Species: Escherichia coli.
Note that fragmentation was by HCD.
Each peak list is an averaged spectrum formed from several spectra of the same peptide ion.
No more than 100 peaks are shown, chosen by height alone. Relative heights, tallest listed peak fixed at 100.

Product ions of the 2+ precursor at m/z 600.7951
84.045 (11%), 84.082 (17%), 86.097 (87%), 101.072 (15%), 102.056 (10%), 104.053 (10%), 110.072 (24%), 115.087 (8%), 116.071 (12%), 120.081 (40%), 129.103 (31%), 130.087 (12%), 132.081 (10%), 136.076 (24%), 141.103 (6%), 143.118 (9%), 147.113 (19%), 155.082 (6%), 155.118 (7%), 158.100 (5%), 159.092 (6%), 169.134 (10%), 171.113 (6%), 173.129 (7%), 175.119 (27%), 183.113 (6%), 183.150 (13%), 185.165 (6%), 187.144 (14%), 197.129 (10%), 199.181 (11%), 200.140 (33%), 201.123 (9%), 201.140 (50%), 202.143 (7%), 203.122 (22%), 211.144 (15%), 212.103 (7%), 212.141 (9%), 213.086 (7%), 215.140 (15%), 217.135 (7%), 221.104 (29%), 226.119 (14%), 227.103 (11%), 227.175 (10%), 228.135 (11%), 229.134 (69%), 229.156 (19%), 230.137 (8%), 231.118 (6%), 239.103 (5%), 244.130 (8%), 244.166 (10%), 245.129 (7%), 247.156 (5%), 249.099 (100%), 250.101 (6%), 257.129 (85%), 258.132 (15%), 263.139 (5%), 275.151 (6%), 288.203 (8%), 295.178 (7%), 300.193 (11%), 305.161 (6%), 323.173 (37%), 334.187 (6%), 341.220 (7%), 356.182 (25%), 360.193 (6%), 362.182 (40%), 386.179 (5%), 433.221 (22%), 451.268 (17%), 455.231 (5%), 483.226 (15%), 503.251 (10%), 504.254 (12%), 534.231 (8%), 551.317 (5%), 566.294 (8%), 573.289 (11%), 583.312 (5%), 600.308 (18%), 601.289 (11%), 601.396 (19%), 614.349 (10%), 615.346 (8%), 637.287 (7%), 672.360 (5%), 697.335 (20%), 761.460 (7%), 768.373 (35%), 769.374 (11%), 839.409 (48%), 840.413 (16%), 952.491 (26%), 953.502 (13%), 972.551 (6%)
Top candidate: E[-18.0106]HLAAMDYLR
P(correct): 0.99
Elemental formula: C53H81N15O15S
Calculated mass: 1199.5757 Da
Intensity explained: 37%
Order taken from the database: E1-H2
Fragment matches:
84.045	a1
86.097	imm. L/I
104.053	imm. M
110.072	imm. H
136.076	imm. Y
175.119	y1
221.104	a2
249.099	b2
250.101	b2 isotope
288.203	y2
334.187	a3
362.182	b3
433.221	b4
451.268	y3
504.254	b5
566.294	y4
697.335	y5
768.373	y6
769.374	y6 isotope
839.409	y7
840.413	y7 isotope
952.491	y8
953.502	y8 isotope